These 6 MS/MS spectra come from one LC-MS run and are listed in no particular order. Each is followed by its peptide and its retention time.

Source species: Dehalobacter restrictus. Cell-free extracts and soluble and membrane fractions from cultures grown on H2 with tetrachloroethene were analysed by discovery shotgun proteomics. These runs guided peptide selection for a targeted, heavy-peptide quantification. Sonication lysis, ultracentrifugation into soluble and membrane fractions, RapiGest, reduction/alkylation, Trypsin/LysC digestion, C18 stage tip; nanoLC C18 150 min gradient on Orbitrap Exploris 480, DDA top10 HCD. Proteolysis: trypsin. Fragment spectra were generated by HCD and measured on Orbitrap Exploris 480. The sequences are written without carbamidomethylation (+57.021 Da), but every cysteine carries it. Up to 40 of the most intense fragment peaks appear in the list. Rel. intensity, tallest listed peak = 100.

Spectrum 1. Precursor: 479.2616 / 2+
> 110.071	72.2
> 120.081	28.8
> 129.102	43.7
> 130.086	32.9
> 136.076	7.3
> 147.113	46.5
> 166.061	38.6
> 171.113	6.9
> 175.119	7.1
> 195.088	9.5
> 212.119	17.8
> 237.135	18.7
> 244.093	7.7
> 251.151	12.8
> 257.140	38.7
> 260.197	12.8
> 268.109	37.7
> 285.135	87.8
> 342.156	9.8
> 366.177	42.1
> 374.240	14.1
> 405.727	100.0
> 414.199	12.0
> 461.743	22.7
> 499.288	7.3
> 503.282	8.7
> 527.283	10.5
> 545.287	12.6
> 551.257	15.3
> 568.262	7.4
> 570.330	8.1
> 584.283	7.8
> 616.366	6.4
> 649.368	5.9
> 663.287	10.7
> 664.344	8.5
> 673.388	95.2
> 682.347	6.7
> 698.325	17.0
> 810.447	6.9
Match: FHGLENLK
Confidence: 0.99
Assignments:
y1	147.113
y2	260.197
y3	374.240
y4	503.282
y5	616.366
y6	673.388
y7	810.447
y7(2+)	405.727
b2	285.135
b3	342.156
b5	584.283
b6	698.325
y1-H2O	129.102
y1-NH3	130.086
a2	257.140
GL internal	171.113
HG internal	195.088
EN internal	244.093
GLEN internal	414.199
imm(H)	110.071
imm(F)	120.081
Recorded at 47.3 min

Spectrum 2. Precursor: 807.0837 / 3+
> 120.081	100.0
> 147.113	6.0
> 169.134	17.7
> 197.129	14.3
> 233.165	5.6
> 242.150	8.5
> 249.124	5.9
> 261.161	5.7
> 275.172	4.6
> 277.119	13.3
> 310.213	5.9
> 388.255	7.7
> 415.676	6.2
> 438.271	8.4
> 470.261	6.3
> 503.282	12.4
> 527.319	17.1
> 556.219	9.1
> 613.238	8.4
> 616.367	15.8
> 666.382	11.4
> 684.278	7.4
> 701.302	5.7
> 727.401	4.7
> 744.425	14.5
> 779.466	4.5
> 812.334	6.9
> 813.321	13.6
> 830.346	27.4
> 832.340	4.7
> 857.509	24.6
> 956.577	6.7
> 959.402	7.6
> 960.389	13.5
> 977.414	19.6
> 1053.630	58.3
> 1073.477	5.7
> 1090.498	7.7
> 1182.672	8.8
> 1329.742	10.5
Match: QAMNQGAEFIFEPVLQLDLQK
Confidence: 0.99
Assignments:
y1	147.113
y2	275.172
y3	388.255
y4	503.282
y5	616.367
y6	744.425
y7	857.509
y8	956.577
y9	1053.630
y9(2+)	527.319
y10	1182.672
y11	1329.742
b7	701.302
b8	830.346
b9	977.414
b10	1090.498
y6-NH3	727.401
b5-NH3	556.219
b6-NH3	613.238
b7-NH3	684.278
b8-H2O	812.334
b8-NH3	813.321
b9-H2O	959.402
b9-NH3	960.389
b10-NH3	1073.477
PV-CO internal	169.134
PV internal	197.129
FI-CO internal	233.165
LQ internal	242.150
EF-CO internal	249.124
FI internal	261.161
EF internal	277.119
PVL internal	310.213
PVLQ internal	438.271
LQLD internal	470.261
PVLQLD internal	666.382
imm(F)	120.081
Recorded at 75.8 min

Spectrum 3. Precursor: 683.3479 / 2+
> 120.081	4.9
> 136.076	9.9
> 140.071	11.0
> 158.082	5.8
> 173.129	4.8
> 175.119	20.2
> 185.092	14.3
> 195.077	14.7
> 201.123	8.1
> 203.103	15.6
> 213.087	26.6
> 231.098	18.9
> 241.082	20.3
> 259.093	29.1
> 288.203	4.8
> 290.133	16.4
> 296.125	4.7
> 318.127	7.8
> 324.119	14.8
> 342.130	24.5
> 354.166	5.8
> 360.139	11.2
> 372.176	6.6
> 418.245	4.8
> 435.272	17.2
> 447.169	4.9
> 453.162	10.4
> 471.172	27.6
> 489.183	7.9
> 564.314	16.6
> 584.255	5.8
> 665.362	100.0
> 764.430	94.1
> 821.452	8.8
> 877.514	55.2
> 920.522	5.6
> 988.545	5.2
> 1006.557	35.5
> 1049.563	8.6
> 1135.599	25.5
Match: ETEELVTEFIR
Confidence: 0.99
Assignments:
y1	175.119
y2	288.203
y3	435.272
y4	564.314
y5	665.362
y6	764.430
y7	877.514
y8	1006.557
y9	1135.599
b2	231.098
b3	360.139
b4	489.183
y3-NH3	418.245
y8-H2O	988.545
b2-H2O	213.087
b3-H2O	342.130
b4-H2O	471.172
b5-H2O	584.255
a2	203.103
VT-CO internal	173.129
VT internal	201.123
EE-H2O internal	241.082
EE internal	259.093
EEL-H2O internal	354.166
EEL internal	372.176
imm(F)	120.081
Recorded at 65.3 min

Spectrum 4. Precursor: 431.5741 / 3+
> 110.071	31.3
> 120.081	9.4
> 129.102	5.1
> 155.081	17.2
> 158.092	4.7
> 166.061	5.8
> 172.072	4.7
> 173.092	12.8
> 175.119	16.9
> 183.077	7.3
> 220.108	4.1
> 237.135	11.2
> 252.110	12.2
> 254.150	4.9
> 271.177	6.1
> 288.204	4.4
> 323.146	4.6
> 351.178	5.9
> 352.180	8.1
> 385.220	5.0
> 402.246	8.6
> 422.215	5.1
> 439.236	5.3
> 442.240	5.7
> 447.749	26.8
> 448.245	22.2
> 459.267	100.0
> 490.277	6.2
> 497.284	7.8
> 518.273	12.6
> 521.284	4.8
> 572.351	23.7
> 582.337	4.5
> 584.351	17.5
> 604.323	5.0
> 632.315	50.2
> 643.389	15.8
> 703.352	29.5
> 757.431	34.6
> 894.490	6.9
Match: EAVVHNALGNLR
Confidence: 0.99
Assignments:
y1	175.119
y2	288.204
y3	402.246
y4	459.267
y5	572.351
y6	643.389
y7	757.431
y8	894.490
y8(2+)	447.749
y9(2+)	497.284
y11(2+)	582.337
y1-NH3	158.092
y2-NH3	271.177
y3-NH3	385.220
y4-NH3	442.240
y8-NH3(2+)	439.236
b2-H2O	183.077
b5-H2O	518.273
b6-H2O	632.315
b7-H2O	703.352
b7-H2O(2+)	352.180
a2	173.092
GN internal	172.072
VH internal	237.135
HN internal	252.110
HNA internal	323.146
VHN internal	351.178
VHNA internal	422.215
imm(H)	110.071
Recorded at 48.5 min

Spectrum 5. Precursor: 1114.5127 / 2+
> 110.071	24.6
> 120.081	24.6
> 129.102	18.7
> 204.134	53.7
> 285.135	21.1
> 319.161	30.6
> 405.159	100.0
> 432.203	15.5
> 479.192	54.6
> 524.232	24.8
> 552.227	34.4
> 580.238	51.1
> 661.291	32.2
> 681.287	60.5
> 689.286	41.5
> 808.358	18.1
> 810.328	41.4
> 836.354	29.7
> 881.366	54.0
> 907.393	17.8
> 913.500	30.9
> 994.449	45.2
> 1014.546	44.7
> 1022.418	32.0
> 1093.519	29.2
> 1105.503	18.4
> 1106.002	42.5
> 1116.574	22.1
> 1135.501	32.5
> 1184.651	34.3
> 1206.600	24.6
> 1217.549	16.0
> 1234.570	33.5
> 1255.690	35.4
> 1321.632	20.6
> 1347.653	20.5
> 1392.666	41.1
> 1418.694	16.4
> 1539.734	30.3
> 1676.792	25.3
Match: CPFFHFADIVLAETTCDGK
Confidence: 0.99
Assignments:
y2	204.134
y3	319.161
y4	479.192
y5	580.238
y6	681.287
y7	810.328
y8	881.366
y9	994.449
y10	1093.519
y11	1206.600
y12	1321.632
y13	1392.666
y14	1539.734
y15	1676.792
b3	405.159
b4	552.227
b5	689.286
b6	836.354
b7	907.393
b8	1022.418
b9	1135.501
b10	1234.570
b11	1347.653
b12	1418.694
y1-H2O	129.102
a4	524.232
a5	661.291
a6	808.358
prec-H2O(2+)	1105.503
prec-NH3(2+)	1106.002
FH internal	285.135
FFH internal	432.203
imm(H)	110.071
imm(F)	120.081
Recorded at 73.0 min

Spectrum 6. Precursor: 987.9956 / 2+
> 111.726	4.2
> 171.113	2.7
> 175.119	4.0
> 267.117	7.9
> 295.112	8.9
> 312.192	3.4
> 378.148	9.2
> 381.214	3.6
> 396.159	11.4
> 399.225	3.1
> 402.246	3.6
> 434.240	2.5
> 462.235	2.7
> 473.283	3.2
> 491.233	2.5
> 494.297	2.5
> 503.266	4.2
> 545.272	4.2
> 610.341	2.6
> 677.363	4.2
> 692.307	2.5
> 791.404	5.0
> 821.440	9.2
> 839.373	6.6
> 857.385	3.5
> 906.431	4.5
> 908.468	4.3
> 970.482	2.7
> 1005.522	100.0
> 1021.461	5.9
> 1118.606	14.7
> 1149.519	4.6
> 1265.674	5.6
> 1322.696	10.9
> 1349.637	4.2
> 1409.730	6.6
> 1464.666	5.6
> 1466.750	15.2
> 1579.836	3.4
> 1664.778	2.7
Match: MYTLGSGFIPSPNHAGGLR
Confidence: 0.99
Assignments:
y1	175.119
y4	402.246
y5	473.283
y6	610.341
y8	821.440
y9	908.468
y10	1005.522
y10(2+)	503.266
y11	1118.606
y12	1265.674
y13	1322.696
y14	1409.730
y15	1466.750
y16	1579.836
b2	295.112
b3	396.159
b8	857.385
b3-H2O	378.148
b4-H2O	491.233
b7-H2O	692.307
b8-H2O	839.373
a2	267.117
LG internal	171.113
Recorded at 61.5 min